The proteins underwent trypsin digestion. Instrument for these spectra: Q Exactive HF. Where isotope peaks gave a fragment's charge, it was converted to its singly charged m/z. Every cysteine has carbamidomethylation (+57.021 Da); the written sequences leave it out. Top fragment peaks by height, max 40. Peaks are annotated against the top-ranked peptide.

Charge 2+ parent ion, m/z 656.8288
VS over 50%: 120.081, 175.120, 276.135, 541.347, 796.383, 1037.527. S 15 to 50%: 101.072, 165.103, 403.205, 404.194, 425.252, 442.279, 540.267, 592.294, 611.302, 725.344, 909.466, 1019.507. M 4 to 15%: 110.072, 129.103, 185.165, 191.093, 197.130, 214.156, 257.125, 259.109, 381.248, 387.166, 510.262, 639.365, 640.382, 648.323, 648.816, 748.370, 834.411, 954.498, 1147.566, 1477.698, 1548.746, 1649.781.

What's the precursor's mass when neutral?
Using (m/z − 1.00728) × 2, the mass is 1311.643 Da.

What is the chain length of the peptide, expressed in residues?
Peptide length = 12 residues.

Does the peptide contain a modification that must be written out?
The answer is no.

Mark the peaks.
Q immonium (101.072); H immonium (110.072); F immonium (120.081); y1 (175.120); int(QQ) (257.125); b2-NH3 (259.109); b2 (276.135); b3-NH3 (387.166); y4 (403.205); b3 (404.194); y5 (540.267); y6 (611.302); precursor-NH3^2 (648.323); y7 (725.344); y8 (796.383); y9 (909.466); y10 (1037.527)

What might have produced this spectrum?
FQQIANAHGGNR, 0.99

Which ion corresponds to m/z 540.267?
Assignment for m/z 540.267: y5, i.e. the last 5 residues (HGGNR), charge 1+.